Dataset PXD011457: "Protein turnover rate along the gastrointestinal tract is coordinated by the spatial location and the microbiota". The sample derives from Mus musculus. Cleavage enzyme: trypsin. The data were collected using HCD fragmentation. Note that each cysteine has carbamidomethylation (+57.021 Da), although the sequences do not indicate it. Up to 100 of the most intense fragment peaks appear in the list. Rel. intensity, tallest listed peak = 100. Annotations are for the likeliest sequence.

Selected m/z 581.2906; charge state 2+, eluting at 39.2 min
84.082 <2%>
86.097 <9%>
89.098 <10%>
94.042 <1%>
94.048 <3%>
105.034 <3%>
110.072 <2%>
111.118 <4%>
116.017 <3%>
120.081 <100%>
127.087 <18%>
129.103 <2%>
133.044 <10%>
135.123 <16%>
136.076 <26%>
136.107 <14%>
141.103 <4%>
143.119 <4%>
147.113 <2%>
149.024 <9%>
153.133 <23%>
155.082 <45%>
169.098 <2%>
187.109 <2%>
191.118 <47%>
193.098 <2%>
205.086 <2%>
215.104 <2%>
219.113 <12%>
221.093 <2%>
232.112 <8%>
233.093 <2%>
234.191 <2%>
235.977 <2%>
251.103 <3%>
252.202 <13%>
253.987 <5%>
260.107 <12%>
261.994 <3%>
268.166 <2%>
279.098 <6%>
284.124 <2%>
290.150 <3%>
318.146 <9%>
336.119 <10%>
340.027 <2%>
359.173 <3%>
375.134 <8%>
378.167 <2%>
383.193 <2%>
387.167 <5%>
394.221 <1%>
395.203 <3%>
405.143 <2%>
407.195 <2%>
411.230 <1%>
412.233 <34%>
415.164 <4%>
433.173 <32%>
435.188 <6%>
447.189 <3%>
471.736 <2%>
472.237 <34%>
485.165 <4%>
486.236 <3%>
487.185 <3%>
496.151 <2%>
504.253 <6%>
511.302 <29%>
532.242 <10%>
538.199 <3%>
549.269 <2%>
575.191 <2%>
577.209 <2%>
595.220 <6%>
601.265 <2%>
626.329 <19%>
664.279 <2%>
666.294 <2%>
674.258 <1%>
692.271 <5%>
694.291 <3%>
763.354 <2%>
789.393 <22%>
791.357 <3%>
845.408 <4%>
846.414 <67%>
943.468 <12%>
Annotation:
120.081  imm. F
846.414  y7
191.118  a2
155.082  internal PG
472.237  y8++
412.233  y3
433.173  internal PGYD
511.302  y4
136.076  imm. Y
153.133  y1
789.393  y6
626.329  y5
127.087  internal PG-CO
135.123  y1-H2O
136.107  y1-NH3
252.202  y2
219.113  b2
943.468  y8
260.107  internal VC
336.119  internal GYD
133.044  imm. C(cam)
532.242  internal PGYDV
318.146  internal PGY
232.112  internal VC-CO
375.134  internal DVC
435.188  internal GYDV
279.098  internal YD
692.271  internal PGYDVC
141.103  internal AP-CO
395.203  y6++
538.199  internal YDVC
251.103  internal YD-CO
378.167  internal YDV
193.098  internal GY-CO
169.098  internal AP
234.191  y2-H2O
215.104  internal DV
187.109  internal DV-CO
221.093  internal GY
394.221  y3-H2O
Call: FAPGYDVCVK(+6) (very high, 99%)
Mods: a heavy SILAC label on K10 | Molecular formula: C47[13C]6H78N12O15S | Calculated mass: 1160.5632 Da | Backbone bonds with an ion: 8 of 9 | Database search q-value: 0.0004 | Precursor neutral mass: 1160.567 Da | Residues the ladder does not order: F1-A2